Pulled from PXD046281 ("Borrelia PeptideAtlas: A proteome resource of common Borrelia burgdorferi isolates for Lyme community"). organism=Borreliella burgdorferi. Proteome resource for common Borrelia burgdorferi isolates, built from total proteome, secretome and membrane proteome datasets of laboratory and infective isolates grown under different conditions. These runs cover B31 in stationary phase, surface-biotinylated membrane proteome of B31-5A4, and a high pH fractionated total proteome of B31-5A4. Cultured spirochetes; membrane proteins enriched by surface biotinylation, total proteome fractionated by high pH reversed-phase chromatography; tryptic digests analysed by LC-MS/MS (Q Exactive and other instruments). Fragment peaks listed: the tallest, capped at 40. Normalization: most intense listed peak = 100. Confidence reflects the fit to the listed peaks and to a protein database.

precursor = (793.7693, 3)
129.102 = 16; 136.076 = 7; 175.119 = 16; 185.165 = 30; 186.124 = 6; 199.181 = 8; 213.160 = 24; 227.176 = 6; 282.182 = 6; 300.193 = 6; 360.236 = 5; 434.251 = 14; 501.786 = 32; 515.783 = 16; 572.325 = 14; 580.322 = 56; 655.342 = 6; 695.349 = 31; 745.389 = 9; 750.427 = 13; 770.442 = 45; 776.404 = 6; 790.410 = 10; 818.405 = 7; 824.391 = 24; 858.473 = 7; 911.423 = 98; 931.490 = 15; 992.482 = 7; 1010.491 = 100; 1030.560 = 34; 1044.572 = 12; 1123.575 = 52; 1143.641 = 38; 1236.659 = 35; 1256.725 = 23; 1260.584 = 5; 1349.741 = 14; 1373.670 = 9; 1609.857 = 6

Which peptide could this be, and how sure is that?
VLSVKENPYLLIVSEN(deam)GYGKR (99%)

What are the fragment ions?
1010.491 → y9
911.423 → y8
580.322 → y5
1123.575 → y10
770.442 → b7
1143.641 → b10
1236.659 → y11
1030.560 → b9
695.349 → y6
185.165 → a2
213.160 → b2
824.391 → y7
1256.725 → b11
175.119 → y1
515.783 → b9 2+
434.251 → b8 2+
572.325 → b10 2+
1349.741 → y12
199.181 → int(LL-CO)
992.482 → y9-H2O
136.076 → imm. Y
186.124 → int(GK)
300.193 → b3
1609.857 → y14
282.182 → b3-H2O
227.176 → int(LL)
360.236 → y3

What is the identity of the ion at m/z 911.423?
mz=911.423; ion=y8; description=the last 8 residues (SENGYGKR), charge 1+

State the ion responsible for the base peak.
The annotation at m/z 1010.491 is y9, which stands for the last 9 residues (VSENGYGKR), charge 1+.